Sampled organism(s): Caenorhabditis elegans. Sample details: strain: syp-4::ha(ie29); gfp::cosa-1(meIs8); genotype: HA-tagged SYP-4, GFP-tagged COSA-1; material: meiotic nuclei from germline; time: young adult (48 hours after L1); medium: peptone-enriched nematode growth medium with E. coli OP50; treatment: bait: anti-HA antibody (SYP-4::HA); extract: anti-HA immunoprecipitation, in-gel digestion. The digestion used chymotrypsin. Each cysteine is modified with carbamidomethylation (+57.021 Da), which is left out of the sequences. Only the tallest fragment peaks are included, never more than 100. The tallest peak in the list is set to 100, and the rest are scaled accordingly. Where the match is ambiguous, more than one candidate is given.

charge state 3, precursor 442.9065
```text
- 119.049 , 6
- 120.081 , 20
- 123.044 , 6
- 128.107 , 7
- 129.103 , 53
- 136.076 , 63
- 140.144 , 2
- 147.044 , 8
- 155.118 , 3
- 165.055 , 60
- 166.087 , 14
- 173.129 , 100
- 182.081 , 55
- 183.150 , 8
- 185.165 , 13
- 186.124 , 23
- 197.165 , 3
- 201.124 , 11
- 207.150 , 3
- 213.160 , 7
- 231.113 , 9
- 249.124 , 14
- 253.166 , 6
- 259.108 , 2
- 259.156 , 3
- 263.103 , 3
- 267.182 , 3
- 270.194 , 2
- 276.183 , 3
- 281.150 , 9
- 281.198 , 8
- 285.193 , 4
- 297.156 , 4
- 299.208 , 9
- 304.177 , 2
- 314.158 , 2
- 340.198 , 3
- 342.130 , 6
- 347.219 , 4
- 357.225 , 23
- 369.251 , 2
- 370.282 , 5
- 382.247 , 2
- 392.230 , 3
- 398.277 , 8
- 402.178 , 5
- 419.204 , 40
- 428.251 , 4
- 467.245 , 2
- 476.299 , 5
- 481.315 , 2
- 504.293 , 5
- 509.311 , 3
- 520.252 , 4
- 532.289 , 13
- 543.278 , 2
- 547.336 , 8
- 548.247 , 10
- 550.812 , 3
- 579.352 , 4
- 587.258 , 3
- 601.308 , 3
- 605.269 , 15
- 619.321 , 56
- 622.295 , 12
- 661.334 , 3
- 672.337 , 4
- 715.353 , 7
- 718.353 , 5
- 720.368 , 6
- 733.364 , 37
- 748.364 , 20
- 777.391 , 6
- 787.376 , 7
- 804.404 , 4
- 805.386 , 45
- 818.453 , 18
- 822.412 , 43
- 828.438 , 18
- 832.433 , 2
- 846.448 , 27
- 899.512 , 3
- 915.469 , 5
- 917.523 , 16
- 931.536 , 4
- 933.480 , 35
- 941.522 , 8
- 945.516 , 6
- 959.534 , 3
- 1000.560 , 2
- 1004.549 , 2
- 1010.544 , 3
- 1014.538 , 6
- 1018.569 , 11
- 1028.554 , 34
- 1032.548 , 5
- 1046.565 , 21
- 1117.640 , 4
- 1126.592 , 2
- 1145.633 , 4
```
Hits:
#1 SIRFDEGKIVY: 0.99
Modified residues: none
Monoisotopic mass: 1325.6980 Da
Precursor error: -0.2 ppm
From protein: 32 kDa beta-galactoside-binding lectin lec-3 (lec-3, Q09581)
Observed mass: 1325.698 Da
Stretches of unproven order: S1-I2
Fragment matches: 120.08 = imm. F | 136.08 = imm. Y | 173.13 = a2 | 182.08 = y1 | 185.17 = int(IV-28) | 186.12 = int(GK) | 201.12 = b2 | 213.16 = int(IV) | 263.10 = int(FD) | 270.19 = int(IR) | 276.18 = int(RF-28) | 281.15 = y2 | 299.21 = int(GKI) | 304.18 = int(RF) | 340.20 = b3-17 | 357.23 = b3 | 398.28 = int(GKIV) | 419.20 = int(RFD) | 428.25 = int(EGKI) | 467.25 = b8^2 | 476.30 = a4 | 504.29 = b4 | 532.29 = int(IRFD) | 548.25 = int(RFDE) | 579.35 = y5 | 601.31 = b5-18 | 619.32 = b5 | 720.37 = a6 | 748.36 = b6 | 777.39 = a7 | 787.38 = b7-18 | 805.39 = b7 | 915.47 = b8-18 | 933.48 = b8 | 1018.57 = a9 | 1028.55 = b9-18 | 1046.57 = b9 | 1117.64 = a10 | 1126.59 = y9 | 1145.63 = b10